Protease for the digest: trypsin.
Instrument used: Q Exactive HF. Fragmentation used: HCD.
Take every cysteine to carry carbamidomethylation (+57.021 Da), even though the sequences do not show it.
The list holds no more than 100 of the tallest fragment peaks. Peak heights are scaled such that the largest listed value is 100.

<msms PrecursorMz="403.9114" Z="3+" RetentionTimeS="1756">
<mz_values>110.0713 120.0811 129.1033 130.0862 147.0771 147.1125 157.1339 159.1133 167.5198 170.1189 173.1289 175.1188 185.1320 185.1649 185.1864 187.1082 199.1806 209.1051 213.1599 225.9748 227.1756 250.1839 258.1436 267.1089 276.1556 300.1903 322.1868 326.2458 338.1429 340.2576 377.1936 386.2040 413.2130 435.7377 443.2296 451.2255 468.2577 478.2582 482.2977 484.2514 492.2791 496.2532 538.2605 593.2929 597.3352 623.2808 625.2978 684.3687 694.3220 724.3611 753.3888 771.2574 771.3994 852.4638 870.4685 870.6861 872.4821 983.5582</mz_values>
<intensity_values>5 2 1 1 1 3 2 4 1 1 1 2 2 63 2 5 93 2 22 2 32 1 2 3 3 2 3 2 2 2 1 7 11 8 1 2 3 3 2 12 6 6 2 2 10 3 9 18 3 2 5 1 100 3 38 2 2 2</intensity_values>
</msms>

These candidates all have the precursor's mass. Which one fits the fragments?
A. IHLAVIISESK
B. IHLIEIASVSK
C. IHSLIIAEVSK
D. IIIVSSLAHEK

Option D.

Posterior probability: 99%
Assigned peaks:
| m/z | ion |
|---|---|
| 147.1125 | y1+ |
| 276.1556 | y2+ |
| 413.2130 | y3+ |
| 484.2514 | y4+ |
| 597.3352 | y5+ |
| 684.3687 | y6+ |
| 771.3994 | y7+ |
| 386.2040 | y7++ |
| 870.4685 | y8+ |
| 435.7377 | y8++ |
| 983.5582 | y9+ |
| 492.2791 | y9++ |
| 227.1756 | b2+ |
| 340.2576 | b3+ |
| 129.1033 | y1-H2O+ |
| 130.0862 | y1-NH3+ |
| 258.1436 | y2-H2O+ |
| 753.3888 | y7-H2O+ |
| 852.4638 | y8-H2O+ |
| 199.1806 | a2+ |
| 159.1133 | int(VS-CO) |
| 185.1649 | int(IV-CO) |
| 187.1082 | int(VS) |
| 209.1051 | int(AH) |
| 213.1599 | int(IV) |
| 267.1089 | int(HE) |
| 300.1903 | int(IVS) |
| 322.1868 | int(LAH) |
| 326.2458 | int(IIV) |
| 338.1429 | int(AHE) |
| 110.0713 | Imm-H |